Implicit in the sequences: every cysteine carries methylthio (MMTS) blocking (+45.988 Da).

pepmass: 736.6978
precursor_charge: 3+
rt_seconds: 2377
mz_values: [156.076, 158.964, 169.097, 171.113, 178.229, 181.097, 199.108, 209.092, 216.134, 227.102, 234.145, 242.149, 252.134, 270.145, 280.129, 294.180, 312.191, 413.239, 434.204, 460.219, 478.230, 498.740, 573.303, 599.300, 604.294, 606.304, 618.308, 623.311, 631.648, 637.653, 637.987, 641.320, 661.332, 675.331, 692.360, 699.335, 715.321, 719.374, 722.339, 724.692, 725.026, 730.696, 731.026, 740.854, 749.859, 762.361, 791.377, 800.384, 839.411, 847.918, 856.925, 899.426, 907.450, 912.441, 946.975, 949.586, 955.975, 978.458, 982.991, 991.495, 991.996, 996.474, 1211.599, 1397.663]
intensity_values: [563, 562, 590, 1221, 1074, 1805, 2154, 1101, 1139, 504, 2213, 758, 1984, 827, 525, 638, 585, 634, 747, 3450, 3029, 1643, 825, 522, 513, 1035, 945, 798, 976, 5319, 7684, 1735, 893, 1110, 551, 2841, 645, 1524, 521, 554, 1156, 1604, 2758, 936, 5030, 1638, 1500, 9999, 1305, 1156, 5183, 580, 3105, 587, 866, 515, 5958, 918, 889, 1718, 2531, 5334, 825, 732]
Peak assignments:
y2 +SK	234.145
y6	618.308
y7 +G	675.331
y8 +S	762.361
y9 +H	899.426
y10 +P	996.474
y10^2+	498.740
y12 +SK	1211.599
y12^2+	606.304
y14 +GE	1397.663
y14^2+	699.335
y15^2+ +T	749.859
y16^2+ +T	800.384
y17^2+ +L	856.925
y18^2+ +T	907.450
y19^2+ +P	955.975
y19^3+	637.653
y20^2+ +A	991.495
y20^3+	661.332
b2 +EP	227.102
y2-H2O	216.134
y10-H2O	978.458
y15-H2O^2+	740.854
y16-H2O^2+	791.377
y17-H2O^2+	847.918
y19-H2O^2+	946.975
b2-H2O	209.092
b3-H2O	280.129
b5-H2O	478.230
b7-H2O	692.360
a2	199.108
a3	270.145
precursor-H2O^3+	730.696
precursor-NH3^3+	731.026
internal PA	169.097
internal PTL-H2O	294.180
internal PTL	312.191
internal PTLT	413.239
y19^3+ isotope	637.987
y20^2+ isotope	991.996
Leading candidate: EPAPTLTTGESKPHSGPGTESK, probability 0.99
Precursor mass error: +0.4 ppm; Explained intensity: 78%; Bond coverage: 14 of 21; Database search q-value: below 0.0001; From protein: Ankyrin repeat domain-containing protein 11 (Ankrd11, E9Q4F7); Species: Mus musculus; Measured neutral mass: 2207.072 Da; Residues whose order the peaks leave open: E1-P2, G9-E10, S11-K12, P17-E20, S21-K22

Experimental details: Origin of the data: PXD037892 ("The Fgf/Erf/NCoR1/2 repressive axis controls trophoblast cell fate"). The sample analysed here came from Mus musculus. Sample conditions: strain: TSGFP trophoblast stem cell line; material: trophoblast stem cells; genotype: Tbl1x-3xFlag overexpression; treatment: PD0325901; dose: 3 µM; extract: anti-FLAG co-immunoprecipitation of nuclear extract, on-bead digest; method: Orbitrap Fusion Lumos. Proteins were digested with trypsin. Ions fragmented via HCD.